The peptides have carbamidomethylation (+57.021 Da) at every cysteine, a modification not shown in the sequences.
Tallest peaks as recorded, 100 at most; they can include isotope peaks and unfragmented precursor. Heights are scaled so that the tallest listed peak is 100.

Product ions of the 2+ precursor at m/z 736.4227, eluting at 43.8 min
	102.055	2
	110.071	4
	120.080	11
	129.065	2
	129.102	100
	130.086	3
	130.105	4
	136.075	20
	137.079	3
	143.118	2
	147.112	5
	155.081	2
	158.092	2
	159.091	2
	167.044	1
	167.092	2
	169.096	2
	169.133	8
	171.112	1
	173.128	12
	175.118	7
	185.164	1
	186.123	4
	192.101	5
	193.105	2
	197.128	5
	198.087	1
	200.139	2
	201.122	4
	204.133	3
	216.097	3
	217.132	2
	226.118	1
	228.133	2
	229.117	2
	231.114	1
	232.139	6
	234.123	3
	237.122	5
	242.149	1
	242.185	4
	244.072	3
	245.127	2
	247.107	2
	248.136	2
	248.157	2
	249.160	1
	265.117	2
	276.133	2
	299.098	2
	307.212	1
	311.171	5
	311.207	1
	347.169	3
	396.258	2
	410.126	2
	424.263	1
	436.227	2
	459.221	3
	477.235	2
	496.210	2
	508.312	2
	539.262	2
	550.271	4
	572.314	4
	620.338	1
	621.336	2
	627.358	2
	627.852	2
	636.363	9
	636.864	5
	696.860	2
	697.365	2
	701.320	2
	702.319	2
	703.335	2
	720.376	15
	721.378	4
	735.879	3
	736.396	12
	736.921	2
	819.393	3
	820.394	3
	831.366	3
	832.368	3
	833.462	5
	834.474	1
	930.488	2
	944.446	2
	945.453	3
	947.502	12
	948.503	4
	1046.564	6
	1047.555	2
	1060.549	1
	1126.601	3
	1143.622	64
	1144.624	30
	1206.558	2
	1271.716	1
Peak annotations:
175.12  y1
232.14  y2
436.23  y4
550.27  y5
720.38  y7
833.46  y8
947.50  y9
1046.56  y10
1143.62  y11
572.31  y11^2
1271.72  y12
636.36  y12^2
201.12  b2
158.09  y1-NH3
1126.60  y11-NH3
627.85  y12-NH3^2
311.21  b3-H2O
508.31  b5-NH3
173.13  a2
311.17  internal PVN
120.08  imm F
636.86  y12^2 isotope
721.38  y7 isotope
948.50  y9 isotope
1144.62  y11 isotope
Proposed peptide: SLKPVNIGINGFGR
Confidence in the match: high
Mods: none
Molecular formula: C66H110N20O18
Error: +0.1 ppm
Explained intensity: 42%
Bond coverage: 10 of 13
From protein: Triosephosphate isomerase/glyceraldehyde-3-phosphate dehydrogenase (TPI-GapC3, Q9LE93)
Precursor neutral mass: 1470.831 Da

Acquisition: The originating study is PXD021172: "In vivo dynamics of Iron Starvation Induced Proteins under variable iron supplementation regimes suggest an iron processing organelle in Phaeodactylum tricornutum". The sample comes from Phaeodactylum tricornutum. Recorded for this sample: material: cells. The proteins had been digested by trypsin. The measurements were made on Q Exactive Plus.